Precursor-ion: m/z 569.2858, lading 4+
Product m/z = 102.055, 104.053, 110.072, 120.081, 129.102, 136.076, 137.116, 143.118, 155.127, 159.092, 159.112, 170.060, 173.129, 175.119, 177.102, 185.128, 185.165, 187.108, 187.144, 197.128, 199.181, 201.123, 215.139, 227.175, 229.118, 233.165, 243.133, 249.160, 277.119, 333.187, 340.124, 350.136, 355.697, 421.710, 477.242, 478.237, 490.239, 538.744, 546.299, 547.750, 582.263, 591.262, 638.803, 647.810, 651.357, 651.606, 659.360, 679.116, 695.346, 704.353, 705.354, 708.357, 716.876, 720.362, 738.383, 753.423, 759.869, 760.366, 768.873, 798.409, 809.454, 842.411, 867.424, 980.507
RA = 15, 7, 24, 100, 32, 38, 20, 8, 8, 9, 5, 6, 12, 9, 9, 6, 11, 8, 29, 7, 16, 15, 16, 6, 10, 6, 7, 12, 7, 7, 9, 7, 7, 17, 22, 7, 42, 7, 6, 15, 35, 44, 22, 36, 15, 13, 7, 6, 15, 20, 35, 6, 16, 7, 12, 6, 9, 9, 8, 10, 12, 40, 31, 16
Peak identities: 175.12 (y1), 477.24 (y4), 705.35 (y6), 842.41 (y7), 421.71 (y7(2+)), 490.24 (y8(2+)), 547.75 (y9(2+)), 647.81 (y11(2+)), 704.35 (y12(2+)), 768.87 (y13(2+)), 738.38 (b6), 867.42 (b7), 980.51 (b8), 478.24 (b12(3+)), 538.74 (y9-H2O(2+)), 582.26 (y10-H2O(2+)), 638.80 (y11-H2O(2+)), 695.35 (y12-H2O(2+)), 759.87 (y13-H2O(2+)), 760.37 (y13-NH3(2+)), 173.13 (internal LS-CO), 199.18 (internal LL-CO), 201.12 (internal LS), 215.14 (internal EL-CO), 227.18 (internal LL), 229.12 (internal LD), 243.13 (internal EL), 277.12 (internal FE), 340.12 (internal SN[Deamidated]H), 350.14 (internal SDF), 102.06 (imm(E)), 110.07 (imm(H)), 120.08 (imm(F))
Match: IKSDFFELLSN[Deamidated]HHLDSQSR - 0.99
Modifications: deamidation on N11
Elemental formula: C100H152N28O33
Precursor error: +2.8 ppm
Explained intensity: 63%
Bonds covered: 9 of 18
Protein: Transcription elongation regulator 1 (TCERG1, O14776)
Position in protein: 795-813
Protein's organism: Homo sapiens

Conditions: In terms of species, the sample is from Homo sapiens. Conditions of this sample: material: prostate tissue, FFPE radical prostatectomy; extract: whole cell protein extract, FASP digest; method: super-SILAC spike-in, SAX fractionation, Q Exactive. The protease here was trypsin. The technique used to fragment the peptides was HCD.